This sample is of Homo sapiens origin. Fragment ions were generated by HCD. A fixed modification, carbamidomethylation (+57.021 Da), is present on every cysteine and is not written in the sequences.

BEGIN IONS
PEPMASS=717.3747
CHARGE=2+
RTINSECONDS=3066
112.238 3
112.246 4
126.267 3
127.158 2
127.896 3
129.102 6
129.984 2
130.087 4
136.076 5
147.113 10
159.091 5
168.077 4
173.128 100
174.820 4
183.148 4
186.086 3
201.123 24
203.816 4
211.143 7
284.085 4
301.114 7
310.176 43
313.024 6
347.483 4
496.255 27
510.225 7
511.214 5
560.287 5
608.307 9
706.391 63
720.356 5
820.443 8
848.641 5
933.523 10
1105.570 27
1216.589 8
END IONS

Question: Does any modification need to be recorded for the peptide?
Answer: Nope.

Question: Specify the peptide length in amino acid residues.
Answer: A total of 12 residues.

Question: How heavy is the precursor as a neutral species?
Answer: Taking the proton mass 1.00728 off the m/z and then multiplying by 2 gives 1432.735 Da.

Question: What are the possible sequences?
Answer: SLQGDLNPLWYK
Assignment confidence: 99%

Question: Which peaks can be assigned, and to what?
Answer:
- y1, 147.113
- y2, 310.176
- y3, 496.255
- y5, 706.391
- y7, 933.523
- y9, 1105.570
- b2, 201.123
- y1-H2O, 129.102
- y1-NH3, 130.087
- y10-NH3, 1216.589
- y10-H2O++, 608.307
- a2, 173.128
- internal PL-CO, 183.148
- internal QG, 186.086
- internal PL, 211.143
- internal QGD, 301.114
- internal PLWY, 560.287
- Y immonium, 136.076
- W immonium, 159.091